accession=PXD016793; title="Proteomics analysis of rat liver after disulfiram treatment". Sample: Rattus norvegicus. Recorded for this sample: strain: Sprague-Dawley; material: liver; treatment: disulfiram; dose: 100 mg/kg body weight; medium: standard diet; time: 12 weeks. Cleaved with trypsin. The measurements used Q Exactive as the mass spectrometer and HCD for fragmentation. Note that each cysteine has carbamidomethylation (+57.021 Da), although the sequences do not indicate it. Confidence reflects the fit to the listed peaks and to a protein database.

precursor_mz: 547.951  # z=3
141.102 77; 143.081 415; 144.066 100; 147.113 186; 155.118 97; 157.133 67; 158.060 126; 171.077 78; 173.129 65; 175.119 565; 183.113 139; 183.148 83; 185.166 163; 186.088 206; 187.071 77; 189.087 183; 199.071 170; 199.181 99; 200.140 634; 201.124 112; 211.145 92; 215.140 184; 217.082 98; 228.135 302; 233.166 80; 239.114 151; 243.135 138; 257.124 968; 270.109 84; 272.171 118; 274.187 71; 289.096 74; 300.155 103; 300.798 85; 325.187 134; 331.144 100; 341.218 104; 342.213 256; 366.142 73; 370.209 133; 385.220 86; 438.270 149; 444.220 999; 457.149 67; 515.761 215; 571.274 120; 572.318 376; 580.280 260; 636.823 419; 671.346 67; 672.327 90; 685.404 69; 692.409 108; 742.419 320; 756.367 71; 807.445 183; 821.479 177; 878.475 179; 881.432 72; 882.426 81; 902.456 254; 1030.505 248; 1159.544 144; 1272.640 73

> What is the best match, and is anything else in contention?
AANILEGACGLKPGDR (0.99)

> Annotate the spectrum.
143.08 b2, 175.12 y1, 186.09 internal-AN, 187.07 internal-EG, 200.14 internal-NI-CO, 215.14 internal-LE-CO, 228.14 internal-NI, 239.11 b3-H2O, 243.14 internal-LE, 257.12 b3, 270.11 internal-PGD, 289.10 internal-GAC, 300.16 internal-LEG, 331.14 internal-CGL, 341.22 internal-NIL, 342.21 a4, 370.21 b4, 444.22 y4, 515.76 y10++, 571.27 y11-H2O++, 572.32 y5, 580.28 y11++, 636.82 y12++, 685.40 y6, 742.42 y7, 882.43 b9-H2O, 902.46 y8, 1030.51 y10, 1159.54 y11, 1272.64 y12

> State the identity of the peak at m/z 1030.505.
m/z 1030.505 is assigned as y10, that is, the last 10 residues (GACGLKPGDR), charge 1+.

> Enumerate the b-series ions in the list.
b2, b3 and b4.

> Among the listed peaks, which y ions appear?
y1, y4, y5, y6, y7, y8, y10, y11 and y12.

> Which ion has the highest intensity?
At m/z 444.220 the ion is y4, which denotes the last 4 residues (PGDR), charge 1+.